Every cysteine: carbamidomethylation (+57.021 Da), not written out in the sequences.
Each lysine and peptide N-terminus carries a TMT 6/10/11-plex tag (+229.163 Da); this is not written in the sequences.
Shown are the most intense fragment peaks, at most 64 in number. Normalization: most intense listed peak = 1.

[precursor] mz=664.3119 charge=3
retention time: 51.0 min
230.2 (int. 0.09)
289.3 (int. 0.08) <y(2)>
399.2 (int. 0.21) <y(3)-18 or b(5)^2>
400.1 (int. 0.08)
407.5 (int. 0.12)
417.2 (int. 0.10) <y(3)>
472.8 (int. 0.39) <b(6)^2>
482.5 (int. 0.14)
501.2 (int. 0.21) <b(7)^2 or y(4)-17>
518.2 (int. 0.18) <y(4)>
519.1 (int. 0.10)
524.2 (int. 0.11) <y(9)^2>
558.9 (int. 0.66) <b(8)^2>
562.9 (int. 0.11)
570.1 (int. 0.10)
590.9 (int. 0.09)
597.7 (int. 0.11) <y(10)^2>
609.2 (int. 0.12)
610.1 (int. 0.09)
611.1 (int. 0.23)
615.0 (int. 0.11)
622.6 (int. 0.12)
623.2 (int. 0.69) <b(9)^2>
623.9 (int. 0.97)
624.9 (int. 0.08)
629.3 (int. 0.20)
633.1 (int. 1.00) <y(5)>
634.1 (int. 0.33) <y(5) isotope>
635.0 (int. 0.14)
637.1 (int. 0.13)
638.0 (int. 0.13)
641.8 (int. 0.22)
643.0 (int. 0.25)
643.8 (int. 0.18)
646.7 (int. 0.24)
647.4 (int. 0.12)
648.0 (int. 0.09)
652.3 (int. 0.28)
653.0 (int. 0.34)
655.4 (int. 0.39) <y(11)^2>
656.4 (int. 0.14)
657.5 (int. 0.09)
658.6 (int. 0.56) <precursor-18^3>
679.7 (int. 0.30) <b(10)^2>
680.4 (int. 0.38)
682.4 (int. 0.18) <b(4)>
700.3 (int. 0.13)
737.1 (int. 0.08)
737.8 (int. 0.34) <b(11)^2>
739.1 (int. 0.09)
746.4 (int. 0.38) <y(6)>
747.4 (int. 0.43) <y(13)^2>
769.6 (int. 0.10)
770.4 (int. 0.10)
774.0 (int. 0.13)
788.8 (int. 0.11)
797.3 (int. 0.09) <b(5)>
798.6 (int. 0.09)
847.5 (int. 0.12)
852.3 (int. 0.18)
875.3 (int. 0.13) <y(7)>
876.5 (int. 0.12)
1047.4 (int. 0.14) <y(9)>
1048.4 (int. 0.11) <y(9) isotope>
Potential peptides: {"HMALDM(ox)GN(deam)EIDTQNR": "very high"}
Elemental formula: C77[13C]4H132N23[15N]O30S2
Monoisotopic mass: 1989.9087 Da
Mass error: +2.6 ppm
Intensity explained: 51%
Cleavages seen: 10 of 14
From protein: Synaptosomal-associated protein 25 (SNAP25, P60880)
Precursor neutral mass: 1989.914 Da
Stretches of unproven order: H1-M2, A3-L4, G7-N8, N14-R15

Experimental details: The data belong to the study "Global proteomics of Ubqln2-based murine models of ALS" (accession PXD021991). Species in the dataset: Homo sapiens and Mus musculus. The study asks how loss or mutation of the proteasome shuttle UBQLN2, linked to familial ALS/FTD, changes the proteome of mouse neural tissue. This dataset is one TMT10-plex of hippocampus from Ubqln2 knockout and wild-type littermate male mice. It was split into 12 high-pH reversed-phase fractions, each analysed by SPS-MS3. Experimental condition: material: hippocampus; tmt channels: Ubqln2 knockout and wild type littermates mixed; method: TMT10-plex SPS-MS3, Orbitrap Fusion; fraction: 9. Digestion was done with trypsin. Fragmentation by CID. Fragment tolerance: 0.5 m/z.